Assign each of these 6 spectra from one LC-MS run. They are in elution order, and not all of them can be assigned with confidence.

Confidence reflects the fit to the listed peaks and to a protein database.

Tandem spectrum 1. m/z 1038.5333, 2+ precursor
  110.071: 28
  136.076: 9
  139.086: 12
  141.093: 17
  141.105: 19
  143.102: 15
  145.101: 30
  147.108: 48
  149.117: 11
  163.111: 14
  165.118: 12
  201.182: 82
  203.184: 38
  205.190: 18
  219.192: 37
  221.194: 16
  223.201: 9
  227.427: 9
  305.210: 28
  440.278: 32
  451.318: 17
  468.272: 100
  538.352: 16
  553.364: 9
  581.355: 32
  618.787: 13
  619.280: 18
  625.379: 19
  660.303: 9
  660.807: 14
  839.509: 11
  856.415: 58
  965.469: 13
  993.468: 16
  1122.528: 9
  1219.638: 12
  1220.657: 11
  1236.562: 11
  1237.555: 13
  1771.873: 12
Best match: (+304.21)-YIC(+57.02)DHQDTLSSK(+304.21) with an M+1 precursor
Confidence: 95%
Runners-up: -
Peak labels: 468.272 = b1, 856.415 = b4, 440.278 = a1, 581.355 = b2, 110.071 = immonium H, 305.210 = whole tag, 625.379 = y3, 451.318 = y1, 538.352 = y2, 993.468 = b5, 660.807 = b8-NH3^2+, 618.787 = b7^2+, 1219.638 = y8, 1236.562 = b7, 839.509 = y5, 660.303 = b8-H2O^2+, 136.076 = immonium Y, 553.364 = a2

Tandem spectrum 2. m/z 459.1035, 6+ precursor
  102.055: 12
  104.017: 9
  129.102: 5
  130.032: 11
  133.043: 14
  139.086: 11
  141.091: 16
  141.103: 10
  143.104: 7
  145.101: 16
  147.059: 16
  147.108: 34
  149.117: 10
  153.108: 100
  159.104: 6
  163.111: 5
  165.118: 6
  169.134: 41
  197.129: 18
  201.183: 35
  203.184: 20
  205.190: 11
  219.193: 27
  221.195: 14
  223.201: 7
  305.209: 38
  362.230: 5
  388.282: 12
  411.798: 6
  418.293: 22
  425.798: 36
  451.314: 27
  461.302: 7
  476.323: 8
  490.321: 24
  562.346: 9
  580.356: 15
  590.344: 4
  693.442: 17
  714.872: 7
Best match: (+304.21)-LK(+304.21)EC(+57.02)C(+57.02)DK(+304.21)PLLEK(+304.21)
Confidence: 65%
Runners-up: (+304.21)-LK(+304.21)EC(+71.04)C(+57.02)DK(+304.21)PVLEK(+304.21), 10%; none of these, 25%
The evidence is split between these peptides.
Peak labels for the leading candidate: 305.209 = whole tag, 425.798 = b2^2+, 451.314 = y1, 490.321 = b3^2+, 418.293 = b1, 693.442 = y3, 580.356 = y2, 133.043 = immonium C(cam), 102.055 = immonium E, 562.346 = y2-H2O

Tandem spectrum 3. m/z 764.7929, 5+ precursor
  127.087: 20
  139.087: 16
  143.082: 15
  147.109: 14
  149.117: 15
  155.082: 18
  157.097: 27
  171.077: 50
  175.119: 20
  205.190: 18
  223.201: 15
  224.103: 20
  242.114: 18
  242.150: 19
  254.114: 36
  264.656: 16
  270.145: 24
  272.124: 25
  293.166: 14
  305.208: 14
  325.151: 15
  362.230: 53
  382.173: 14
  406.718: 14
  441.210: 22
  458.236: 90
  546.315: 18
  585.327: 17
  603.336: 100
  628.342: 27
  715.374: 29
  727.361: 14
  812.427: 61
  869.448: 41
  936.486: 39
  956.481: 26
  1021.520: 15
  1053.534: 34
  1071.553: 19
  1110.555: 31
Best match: (+304.21)-GPSGPP(+15.99)GPDGNK(+304.21)GEP(+15.99)GVVGAP(+15.99)GTAGPSGPSGLPGER
Confidence: 30%
Runners-up: none of these, 70%
Peak labels: 603.336 = b4, 458.236 = y4, 812.427 = y8, 171.077 = int P(+15.99)G, 869.448 = y9, 936.486 = b14^2+, 254.114 = int P(+15.99)GT-H2O, 1053.534 = y11, 1110.555 = y12, 715.374 = y7, 628.342 = y6, 157.097 = int GV, 956.481 = y10, 272.124 = int P(+15.99)GT, 270.145 = int P(+15.99)GV, 441.210 = y4-NH3, 224.103 = int PSG-H2O, 175.119 = y1, 127.087 = int GP-CO, 242.114 = int PSG, 155.082 = int GP, 546.315 = b3, 585.327 = b4-H2O, 325.151 = int GPP(+15.99)G, 143.082 = int P(+15.99)G-CO, 1021.520 = b16^2+, 406.718 = y8^2+

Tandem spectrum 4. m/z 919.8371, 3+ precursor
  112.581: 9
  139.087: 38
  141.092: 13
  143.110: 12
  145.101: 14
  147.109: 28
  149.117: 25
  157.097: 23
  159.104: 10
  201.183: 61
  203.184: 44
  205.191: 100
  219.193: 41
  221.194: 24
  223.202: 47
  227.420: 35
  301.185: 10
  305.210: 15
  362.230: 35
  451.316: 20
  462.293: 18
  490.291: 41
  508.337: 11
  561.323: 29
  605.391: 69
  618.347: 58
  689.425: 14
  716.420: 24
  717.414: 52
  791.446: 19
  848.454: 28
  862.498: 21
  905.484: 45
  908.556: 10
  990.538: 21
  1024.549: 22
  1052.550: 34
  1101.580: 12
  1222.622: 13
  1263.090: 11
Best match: (+304.21)-GQAGVMGFP(+15.99)GP(+15.99)K(+304.21)GAAGEPGK(+304.21)
Confidence: 75%
Runners-up: none of these, 25%
Peak labels: 605.391 = y3, 618.347 = b4, 717.414 = b5, 905.484 = b7, 490.291 = b2, 362.230 = b1, 1052.550 = b8, 561.323 = b3, 848.454 = b6, 716.420 = y4-H2O, 157.097 = int GV, 1024.549 = a8, 862.498 = y6, 990.538 = y8, 451.316 = y1, 791.446 = y5, 462.293 = a2, 305.210 = whole tag, 689.425 = a5, 1222.622 = b10, 508.337 = y2

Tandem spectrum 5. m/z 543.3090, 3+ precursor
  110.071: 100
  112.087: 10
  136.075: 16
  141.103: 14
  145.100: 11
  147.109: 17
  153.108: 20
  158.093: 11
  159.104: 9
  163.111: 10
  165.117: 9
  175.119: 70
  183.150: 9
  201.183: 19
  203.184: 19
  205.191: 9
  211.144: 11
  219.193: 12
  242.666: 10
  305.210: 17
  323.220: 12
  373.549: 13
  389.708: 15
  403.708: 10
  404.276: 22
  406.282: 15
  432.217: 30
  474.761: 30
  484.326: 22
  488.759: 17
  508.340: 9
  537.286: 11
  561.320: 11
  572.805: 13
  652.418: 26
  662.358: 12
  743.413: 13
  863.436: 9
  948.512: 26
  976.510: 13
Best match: (+304.21)-VHNEGLPAPIVR with a sodium ion in place of a proton (+21.982 Da) (unlocalised)
Confidence: 90%
Runners-up: -
Peak labels: 110.071 = immonium H, 175.119 = y1, 432.217 = b5^2+, 948.512 = a6, 652.418 = y6, 404.276 = b1, 484.326 = y4, 488.759 = b6^2+, 305.210 = whole tag, 572.805 = b8^2+, 976.510 = b6, 537.286 = b7^2+, 158.093 = y1-NH3, 211.144 = int LP, 403.708 = b4^2+, 242.666 = y4^2+, 112.087 = immonium R-NH3, 183.150 = int LP-CO, 863.436 = b5

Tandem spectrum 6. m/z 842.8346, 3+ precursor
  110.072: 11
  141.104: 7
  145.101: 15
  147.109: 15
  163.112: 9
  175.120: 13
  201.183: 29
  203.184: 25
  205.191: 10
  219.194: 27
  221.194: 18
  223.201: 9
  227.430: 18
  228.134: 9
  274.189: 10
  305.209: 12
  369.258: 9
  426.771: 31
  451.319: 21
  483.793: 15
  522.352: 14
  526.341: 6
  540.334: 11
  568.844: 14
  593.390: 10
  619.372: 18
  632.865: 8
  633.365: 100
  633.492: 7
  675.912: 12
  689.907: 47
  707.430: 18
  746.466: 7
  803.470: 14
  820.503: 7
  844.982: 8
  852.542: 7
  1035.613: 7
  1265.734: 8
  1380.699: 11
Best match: (+304.21)-K(+304.21)N(+0.98)NLGELINTLNAAK(+304.21)
Confidence: 98%
Runners-up: -
Peak labels: 633.365 = b6^2+, 689.907 = b7^2+, 426.771 = b2^2+, 451.319 = y1, 707.430 = y4, 483.793 = b3^2+, 803.470 = b9^2+, 522.352 = y2, 568.844 = b5^2+, 305.209 = whole tag, 540.334 = b4^2+, 593.390 = y3, 369.258 = b1^2+, 228.134 = int NL, 844.982 = b10-H2O^2+, 1265.734 = b6, 1035.613 = y7, 852.542 = b2

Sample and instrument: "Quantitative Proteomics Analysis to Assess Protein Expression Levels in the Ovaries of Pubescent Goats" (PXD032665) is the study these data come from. Material from Capra hircus was analysed. Sample details: strain: Anhui white goat; material: ovary; itraq mix: prepubertal and pubertal ovaries. The protease used was trypsin. The instrument used was Q Exactive HF.